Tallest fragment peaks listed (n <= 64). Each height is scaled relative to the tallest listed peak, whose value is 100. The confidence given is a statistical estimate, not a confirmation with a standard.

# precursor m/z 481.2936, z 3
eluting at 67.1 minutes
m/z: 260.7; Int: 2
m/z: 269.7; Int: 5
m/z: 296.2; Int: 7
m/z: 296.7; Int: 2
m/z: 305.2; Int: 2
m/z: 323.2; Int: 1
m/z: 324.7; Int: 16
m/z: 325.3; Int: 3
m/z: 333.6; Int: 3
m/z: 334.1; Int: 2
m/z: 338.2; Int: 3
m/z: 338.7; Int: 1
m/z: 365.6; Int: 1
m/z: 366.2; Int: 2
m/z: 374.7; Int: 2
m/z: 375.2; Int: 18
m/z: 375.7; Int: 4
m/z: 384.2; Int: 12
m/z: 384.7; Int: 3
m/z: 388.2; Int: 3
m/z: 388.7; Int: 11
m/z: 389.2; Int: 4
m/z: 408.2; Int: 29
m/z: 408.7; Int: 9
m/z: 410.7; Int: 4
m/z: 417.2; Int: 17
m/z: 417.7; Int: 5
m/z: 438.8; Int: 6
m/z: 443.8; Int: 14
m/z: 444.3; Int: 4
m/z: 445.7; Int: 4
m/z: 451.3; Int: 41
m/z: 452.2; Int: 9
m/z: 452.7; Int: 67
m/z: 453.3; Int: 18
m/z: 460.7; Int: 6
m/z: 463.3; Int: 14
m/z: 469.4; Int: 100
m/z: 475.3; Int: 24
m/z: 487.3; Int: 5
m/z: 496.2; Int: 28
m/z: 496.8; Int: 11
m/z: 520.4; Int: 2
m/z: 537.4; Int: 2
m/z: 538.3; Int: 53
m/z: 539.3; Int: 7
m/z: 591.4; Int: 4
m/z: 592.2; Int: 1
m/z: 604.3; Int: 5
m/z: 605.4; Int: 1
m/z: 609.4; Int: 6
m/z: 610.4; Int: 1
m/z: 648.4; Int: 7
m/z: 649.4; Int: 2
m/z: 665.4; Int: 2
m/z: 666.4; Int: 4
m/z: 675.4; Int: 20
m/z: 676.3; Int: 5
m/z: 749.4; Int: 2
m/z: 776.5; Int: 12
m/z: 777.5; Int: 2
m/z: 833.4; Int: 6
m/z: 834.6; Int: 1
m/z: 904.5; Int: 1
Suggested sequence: [TMTpro]-WLATGASK[TMTpro]
Probability correct: 0.99
PTMs: a TMTpro tag on the N-terminus and a TMTpro tag on K8
Monoisotopic mass: 1440.8586 Da
Error: +0.3 ppm
Bond coverage: 6 of 7
Source protein: Secreted tripeptidyl aminopeptidase (KY5_2903c, A0A291Q868)
Position in protein: 178-185
Species: Streptomyces formicae
Order not shown by the fragments: W1-L2
Peak labels: 451.3 -> y1, 538.3 -> y2, 269.7 -> y2 2+, 609.4 -> y3, 305.2 -> y3 2+, 666.4 -> y4, 333.6 -> y4 2+, 384.2 -> y5 2+, 604.3 -> b2, 675.4 -> b3, 776.5 -> b4, 388.7 -> b4 2+, 833.4 -> b5, 417.2 -> b5 2+, 452.7 -> b6 2+, 496.2 -> b7 2+, 591.4 -> y3-H2O, 648.4 -> y4-H2O, 324.7 -> y4-H2O 2+, 749.4 -> y5-H2O, 375.2 -> y5-H2O 2+, 408.2 -> b5-H2O 2+, 443.8 -> b6-H2O 2+, 463.3 -> a1, 475.3 -> p-H2O 3+, 452.2 -> y1 M+1, 539.3 -> y2 M+1, 592.2 -> y3-H2O M+1, 605.4 -> b2 M+1, 610.4 -> y3 M+1, 649.4 -> y4-H2O M+1, 676.3 -> b3 M+1, 777.5 -> b4 M+1, 834.6 -> b5 M+1

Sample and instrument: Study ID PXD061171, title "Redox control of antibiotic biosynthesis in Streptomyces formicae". Organism of origin: Streptomyces formicae. Conditions of this sample: material: whole-cell biomass; medium: SFM agar; time: 5 days growth. The digesting enzyme was trypsin. Fragment spectra were generated by CID and measured on Orbitrap Eclipse. Low-resolution MS/MS; allow 0.5 m/z on fragment masses.